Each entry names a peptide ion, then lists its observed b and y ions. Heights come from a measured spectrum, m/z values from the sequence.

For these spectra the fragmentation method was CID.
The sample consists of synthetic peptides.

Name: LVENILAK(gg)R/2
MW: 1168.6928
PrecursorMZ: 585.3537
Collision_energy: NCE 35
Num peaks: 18
175.119 4 y(1)
213.160 11 b(2)
342.202 5 b(3)
357.735 3 y(5)++
414.756 1 y(6)++
417.257 27 y(2)
456.245 11 b(4)
479.277 28 y(7)++
488.294 56 y(3)
528.812 18 y(8)++
569.329 29 b(5)
601.378 100 y(4)
682.413 12 b(6)
714.462 16 y(5)
753.451 6 b(7)
828.505 25 y(6)
957.548 35 y(7)
995.588 12 b(8)

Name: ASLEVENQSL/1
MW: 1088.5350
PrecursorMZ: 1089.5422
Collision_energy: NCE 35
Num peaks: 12
401.203 2 b(4)
461.235 6 y(4)
500.271 5 b(5)
590.278 14 y(5)
629.314 17 b(6)
689.346 14 y(6)
743.357 23 b(7)
818.389 10 y(7)
871.416 100 b(8)
931.473 9 y(8)
958.448 73 b(9)
1018.505 3 y(9)

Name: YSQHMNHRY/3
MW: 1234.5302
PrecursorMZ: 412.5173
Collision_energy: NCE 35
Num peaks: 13
238.124 2 y(3)++
251.103 8 b(2)
338.182 1 y(2)
360.666 7 y(5)++
381.155 1 b(6)++
429.195 12 y(6)++
475.241 5 y(3)
493.225 18 y(7)++
516.220 2 b(4)
527.735 11 b(8)++
536.741 100 y(8)++
589.284 3 y(4)
720.325 1 y(5)

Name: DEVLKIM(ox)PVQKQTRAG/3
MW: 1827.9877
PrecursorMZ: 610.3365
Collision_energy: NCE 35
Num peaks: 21
245.077 36 b(2)
330.693 4 y(6)++
344.145 26 b(3)
404.225 6 y(4)
457.229 11 b(4)
492.783 25 y(9)++
521.286 2 b(9)++
532.284 21 y(5)
566.301 34 y(10)++
585.324 8 b(5)
622.843 34 y(11)++
660.379 17 y(6)
686.890 85 y(12)++
698.408 8 b(6)
713.392 4 b(12)++
743.432 100 y(13)++
788.437 32 y(7)
792.966 34 y(14)++
845.444 15 b(7)
984.559 11 y(9)
1041.565 4 b(9)

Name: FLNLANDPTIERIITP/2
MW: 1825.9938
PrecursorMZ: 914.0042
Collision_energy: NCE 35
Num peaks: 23
375.203 2 b(3)
488.287 2 b(4)
559.324 3 b(5)
599.388 5 y(5)
673.367 2 b(6)
692.865 3 b(12)++
726.906 6 y(13)++
728.430 7 y(6)
749.407 18 b(13)++
783.928 7 y(14)++
788.394 13 b(7)
805.949 34 b(14)++
841.514 2 y(7)
856.473 100 b(15)++
1039.615 15 y(9)
1099.578 3 b(10)
1154.642 4 y(10)
1228.621 3 b(11)
1268.684 6 y(11)
1339.722 3 y(12)
1384.722 2 b(12)
1497.806 4 b(13)
1610.890 15 b(14)

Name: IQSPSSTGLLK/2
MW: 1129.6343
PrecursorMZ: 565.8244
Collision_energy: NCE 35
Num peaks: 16
242.150 33 b(2)
260.197 1 y(2)
329.182 14 b(3)
373.281 2 y(3)
401.737 2 y(8)++
430.302 1 y(4)
445.253 5 y(9)++
509.282 6 y(10)++
513.267 2 b(5)
531.350 2 y(5)
618.382 1 y(6)
705.414 4 y(7)
802.467 36 y(8)
871.452 12 b(9)
889.499 100 y(9)
984.536 4 b(10)

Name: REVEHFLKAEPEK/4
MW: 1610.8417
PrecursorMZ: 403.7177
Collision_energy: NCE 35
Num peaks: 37
147.113 6 y(1)
187.108 4 y(3)++
257.635 5 b(4)++
266.801 17 b(6)+++
272.160 3 y(7)+++
276.155 49 y(2)
286.151 6 b(2)
287.148 4 y(5)++
304.496 5 b(7)+++
326.164 42 b(5)++
347.194 2 b(8)+++
351.195 5 y(6)++
366.870 34 y(9)+++
370.873 16 b(9)+++
373.208 35 y(3)
385.219 24 b(3)
407.737 2 y(7)++
413.888 6 b(10)+++
442.907 7 y(11)+++
446.238 18 b(11)+++
456.240 18 b(7)++
481.271 47 y(8)++
485.921 9 y(12)+++
489.253 60 b(12)+++
502.251 2 y(4)
514.262 21 b(4)
520.288 100 b(8)++
549.801 12 y(9)++
555.806 6 b(9)++
573.288 8 y(5)
620.328 11 b(10)++
651.321 11 b(5)
663.856 1 y(11)++
701.383 2 y(6)
733.375 1 b(12)++
798.389 2 b(6)
911.473 2 b(7)

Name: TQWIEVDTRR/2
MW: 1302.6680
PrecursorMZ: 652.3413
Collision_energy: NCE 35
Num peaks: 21
230.114 28 b(2)
323.685 4 y(5)++
331.220 2 y(2)
388.206 6 y(6)++
416.193 53 b(3)
432.268 100 y(3)
444.749 9 y(7)++
529.277 39 b(4)
537.788 75 y(8)++
547.295 15 y(4)
565.285 2 b(9)++
601.817 18 y(9)++
646.363 11 y(5)
658.320 8 b(5)
757.388 23 b(6)
775.406 18 y(6)
872.415 30 b(7)
888.490 10 y(7)
973.463 2 b(8)
1074.569 12 y(8)
1129.564 32 b(9)

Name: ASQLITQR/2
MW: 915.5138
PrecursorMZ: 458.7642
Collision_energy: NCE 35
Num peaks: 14
159.076 3 b(2)
175.119 11 y(1)
287.135 18 b(3)
303.178 17 y(2)
379.730 50 y(6)++
400.219 41 b(4)
404.225 100 y(3)
423.246 10 y(7)++
513.303 48 b(5)
517.309 65 y(4)
614.351 9 b(6)
630.393 46 y(5)
742.409 7 b(7)
758.452 7 y(6)